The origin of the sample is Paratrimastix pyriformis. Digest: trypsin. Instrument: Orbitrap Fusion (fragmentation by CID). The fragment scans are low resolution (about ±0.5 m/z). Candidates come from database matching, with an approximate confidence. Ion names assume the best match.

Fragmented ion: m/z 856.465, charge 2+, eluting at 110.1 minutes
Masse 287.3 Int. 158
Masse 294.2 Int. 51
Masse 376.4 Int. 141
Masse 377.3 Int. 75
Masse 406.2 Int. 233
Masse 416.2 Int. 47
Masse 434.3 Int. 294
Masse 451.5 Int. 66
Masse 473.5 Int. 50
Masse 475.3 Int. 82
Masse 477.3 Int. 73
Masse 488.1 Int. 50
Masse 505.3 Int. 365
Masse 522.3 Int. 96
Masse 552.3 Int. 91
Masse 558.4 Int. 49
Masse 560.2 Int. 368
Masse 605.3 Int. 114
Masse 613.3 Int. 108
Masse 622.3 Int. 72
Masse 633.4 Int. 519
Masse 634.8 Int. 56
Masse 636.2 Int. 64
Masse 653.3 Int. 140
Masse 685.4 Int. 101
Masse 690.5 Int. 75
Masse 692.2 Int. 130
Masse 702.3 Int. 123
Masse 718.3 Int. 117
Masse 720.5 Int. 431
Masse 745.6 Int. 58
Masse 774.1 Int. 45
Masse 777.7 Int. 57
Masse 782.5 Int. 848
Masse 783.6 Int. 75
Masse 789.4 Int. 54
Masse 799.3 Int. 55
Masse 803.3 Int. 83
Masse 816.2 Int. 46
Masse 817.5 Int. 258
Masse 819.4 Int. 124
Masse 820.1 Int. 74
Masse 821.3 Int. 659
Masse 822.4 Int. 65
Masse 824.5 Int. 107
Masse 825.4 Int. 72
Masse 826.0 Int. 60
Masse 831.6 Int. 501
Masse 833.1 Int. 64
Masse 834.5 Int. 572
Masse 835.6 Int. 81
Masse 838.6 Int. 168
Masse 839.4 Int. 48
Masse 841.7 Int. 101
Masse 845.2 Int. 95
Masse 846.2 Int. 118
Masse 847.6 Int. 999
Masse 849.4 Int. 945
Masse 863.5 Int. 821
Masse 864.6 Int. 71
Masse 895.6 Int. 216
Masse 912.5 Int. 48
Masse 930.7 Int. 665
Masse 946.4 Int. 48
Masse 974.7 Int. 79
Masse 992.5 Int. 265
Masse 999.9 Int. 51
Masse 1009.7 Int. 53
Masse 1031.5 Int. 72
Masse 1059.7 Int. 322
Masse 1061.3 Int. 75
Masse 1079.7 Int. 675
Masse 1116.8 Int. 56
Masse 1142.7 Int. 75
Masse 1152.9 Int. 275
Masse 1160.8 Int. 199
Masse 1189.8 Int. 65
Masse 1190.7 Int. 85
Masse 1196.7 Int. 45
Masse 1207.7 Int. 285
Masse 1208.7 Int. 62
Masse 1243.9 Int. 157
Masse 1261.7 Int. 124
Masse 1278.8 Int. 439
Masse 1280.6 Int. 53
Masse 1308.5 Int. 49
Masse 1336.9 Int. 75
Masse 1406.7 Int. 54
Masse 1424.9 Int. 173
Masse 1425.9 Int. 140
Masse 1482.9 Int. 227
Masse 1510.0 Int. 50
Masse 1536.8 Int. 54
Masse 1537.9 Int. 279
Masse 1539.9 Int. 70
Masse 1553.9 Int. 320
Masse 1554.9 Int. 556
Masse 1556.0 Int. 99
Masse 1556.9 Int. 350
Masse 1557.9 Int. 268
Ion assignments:
451.5 → y3
552.3 → y4
653.3 → y5
863.5 → y7
992.5 → y8
1079.7 → y9
1207.7 → y10
1278.8 → y11
287.3 → b1
434.3 → b2
505.3 → b3
633.4 → b4
720.5 → b5
849.4 → b6
946.4 → b7
1059.7 → b8
1160.8 → b9
1261.7 → b10
1424.9 → b11
1537.9 → b12
974.7 → y8-18
1190.7 → y10-17
416.2 → b2-18
702.3 → b5-18
831.6 → b6-18
1142.7 → b9-18
1406.7 → b11-18
406.2 → a2
477.3 → a3
605.3 → a4
847.6 → precursor-18^2
864.6 → y7 iso1
1208.7 → y10 iso1
Putative peptide: (+229.16)-GFAQSEPLTTYLR (0.99)
Modifications: a TMT 6/10/11-plex tag on the N-terminus
Theoretical neutral mass: 1710.9144 Da
Bonds covered: 12 of 12
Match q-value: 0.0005
Protein match: Heat shock 70 kDa protein (PAPYR_5840, A0ABQ8UL59)
Position in protein: 405-417
Measured neutral mass: 1710.915 Da